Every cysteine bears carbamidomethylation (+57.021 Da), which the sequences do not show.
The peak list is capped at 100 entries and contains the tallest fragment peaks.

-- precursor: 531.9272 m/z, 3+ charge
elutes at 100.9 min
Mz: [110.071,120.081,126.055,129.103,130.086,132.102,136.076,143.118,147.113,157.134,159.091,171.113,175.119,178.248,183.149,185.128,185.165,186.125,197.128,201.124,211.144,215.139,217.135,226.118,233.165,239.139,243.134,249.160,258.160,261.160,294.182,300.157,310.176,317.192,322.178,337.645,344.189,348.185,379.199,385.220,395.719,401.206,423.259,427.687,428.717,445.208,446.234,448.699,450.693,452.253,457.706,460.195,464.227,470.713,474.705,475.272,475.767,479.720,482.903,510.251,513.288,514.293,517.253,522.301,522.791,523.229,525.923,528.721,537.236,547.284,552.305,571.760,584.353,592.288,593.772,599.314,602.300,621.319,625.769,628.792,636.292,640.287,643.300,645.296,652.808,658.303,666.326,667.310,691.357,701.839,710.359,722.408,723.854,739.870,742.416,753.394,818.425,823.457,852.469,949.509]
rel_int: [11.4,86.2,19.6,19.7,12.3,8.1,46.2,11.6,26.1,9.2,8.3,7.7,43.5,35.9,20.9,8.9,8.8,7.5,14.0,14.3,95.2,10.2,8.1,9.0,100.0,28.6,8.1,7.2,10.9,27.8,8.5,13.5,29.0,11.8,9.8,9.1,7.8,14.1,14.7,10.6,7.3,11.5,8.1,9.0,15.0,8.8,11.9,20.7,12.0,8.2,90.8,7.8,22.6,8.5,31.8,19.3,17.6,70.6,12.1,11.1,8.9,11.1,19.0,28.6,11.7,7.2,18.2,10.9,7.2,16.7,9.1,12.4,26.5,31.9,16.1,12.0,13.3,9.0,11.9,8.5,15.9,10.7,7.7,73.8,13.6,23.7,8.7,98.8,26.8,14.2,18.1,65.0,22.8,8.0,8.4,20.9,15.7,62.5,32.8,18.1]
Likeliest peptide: FIFIDPIYTEAAR plus a calcium ion in place of two protons (+37.947 Da), site not determined
Confidence in the match: 0.90
Other possibilities: n/a
Precursor neutral mass: 1592.760 Da
Peaks accounted for:
m/z 120.081: imm(F)
m/z 136.076: imm(Y)
m/z 175.119: y1
m/z 233.165: a2
m/z 261.160: b2
m/z 317.192: y3
m/z 445.208: y11 3+
m/z 446.234: y4
m/z 482.903: y12 3+
m/z 525.923: prec-H2O 3+
m/z 528.721: y9-NH3 2+
m/z 537.236: y9 2+
m/z 547.284: y5
m/z 593.772: y10 2+
m/z 658.303: y11-H2O 2+
m/z 667.310: y11 2+
m/z 710.359: y6
m/z 723.854: y12 2+

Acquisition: Organism(s): Moorella thermoacetica ATCC 39073. The sample: strain: ATCC 39073. The peptides result from digestion with trypsin. Run on Orbitrap Fusion Lumos, fragmented with HCD.